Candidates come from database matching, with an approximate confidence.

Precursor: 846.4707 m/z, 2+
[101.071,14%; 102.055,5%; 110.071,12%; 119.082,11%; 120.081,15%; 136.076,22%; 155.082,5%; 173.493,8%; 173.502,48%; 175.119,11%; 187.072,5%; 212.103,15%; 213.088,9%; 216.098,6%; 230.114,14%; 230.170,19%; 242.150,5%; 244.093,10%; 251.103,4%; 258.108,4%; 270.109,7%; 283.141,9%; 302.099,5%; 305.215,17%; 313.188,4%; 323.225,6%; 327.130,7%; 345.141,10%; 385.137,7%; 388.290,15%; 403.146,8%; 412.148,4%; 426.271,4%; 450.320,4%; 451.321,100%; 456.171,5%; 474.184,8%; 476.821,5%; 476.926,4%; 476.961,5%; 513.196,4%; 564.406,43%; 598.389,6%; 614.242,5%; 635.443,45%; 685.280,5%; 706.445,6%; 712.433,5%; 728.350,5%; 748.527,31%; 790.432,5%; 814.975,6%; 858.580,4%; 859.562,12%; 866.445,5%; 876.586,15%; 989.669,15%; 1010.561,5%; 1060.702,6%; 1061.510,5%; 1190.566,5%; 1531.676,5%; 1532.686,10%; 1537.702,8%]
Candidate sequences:
1. TQDGETALQLAIK[TMTpro] (0.90)
Calculated monoisotopic mass: 1690.9426 Da
Intensity explained: 58%
Bond coverage: 9 of 12
From protein: Rabankyrin-5 (Ankfy1, Q810B6)
Protein positions: 652-664
Species: Mus musculus
Neutral mass: 1690.927 Da
Annotation: Q immonium = 101.071, E immonium = 102.055, internal GE = 187.072, b2-H2O+ = 212.103, b2-NH3+ = 213.088, internal QD-CO = 216.098, b2+ = 230.114, internal LQ = 242.150, internal QD = 244.093, internal DGE = 302.099, whole tag = 305.215, internal ALQ = 313.188, b3-H2O+ = 327.130, b3+ = 345.141, b4-NH3+ = 385.137, internal DGET = 403.146, internal ALQL = 426.271, y1+ = 451.321, b5-H2O+ = 513.196, y2+ = 564.406, b6-H2O+ = 614.242, y3+ = 635.443, b7-H2O+ = 685.280, y4+ = 748.527, y5-NH3+ = 859.562, y5+ = 876.586, y6+ = 989.669, y7+ = 1060.702

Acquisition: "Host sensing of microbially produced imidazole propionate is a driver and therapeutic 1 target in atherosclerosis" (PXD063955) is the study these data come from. Sample: Mus musculus. Protease used: trypsin. Spectra from Orbitrap Fusion, fragmentation method HCD.